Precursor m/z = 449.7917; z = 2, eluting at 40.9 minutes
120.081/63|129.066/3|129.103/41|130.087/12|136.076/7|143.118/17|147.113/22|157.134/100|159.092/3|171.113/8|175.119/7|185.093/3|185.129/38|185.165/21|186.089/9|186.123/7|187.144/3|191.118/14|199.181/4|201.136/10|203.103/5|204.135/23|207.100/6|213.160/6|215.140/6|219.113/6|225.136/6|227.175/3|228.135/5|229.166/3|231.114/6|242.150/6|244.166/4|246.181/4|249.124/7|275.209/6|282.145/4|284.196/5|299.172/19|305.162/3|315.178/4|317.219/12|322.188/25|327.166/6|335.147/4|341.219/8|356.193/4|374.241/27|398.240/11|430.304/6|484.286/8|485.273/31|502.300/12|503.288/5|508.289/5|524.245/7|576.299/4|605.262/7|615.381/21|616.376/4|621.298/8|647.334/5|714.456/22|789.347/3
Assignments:
157.13,a_2
129.10,y_1-18
185.13,b_2
485.27,y_5-17
374.24,y_4
204.14,y_2
714.46,y_7
147.11,y_1
615.38,y_6
185.17,internal-IV-28
299.17,internal-IQG
143.12,internal-GL-28
130.09,y_1-17
502.30,y_5
317.22,y_3
398.24,internal-VIQG
186.09,internal-QG
171.11,internal-GL
341.22,internal-VIQ
186.12,y_2-18
242.15,internal-IQ
213.16,internal-IV
228.14,internal-GLG
284.20,b_3
356.19,internal-QGLG
Match: AIVIQGLGK
Certainty: 99%
PTMs: none; Elemental formula: C41H75N11O11; Monoisotopic mass: 897.5648 Da; Error: +4.6 ppm; Matched intensity: 63%; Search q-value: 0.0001

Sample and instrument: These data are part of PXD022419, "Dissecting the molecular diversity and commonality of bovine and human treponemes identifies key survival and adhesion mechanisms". Sample conditions: material: cell pellet. Digestion enzyme: trypsin. The instrument used was Q Exactive.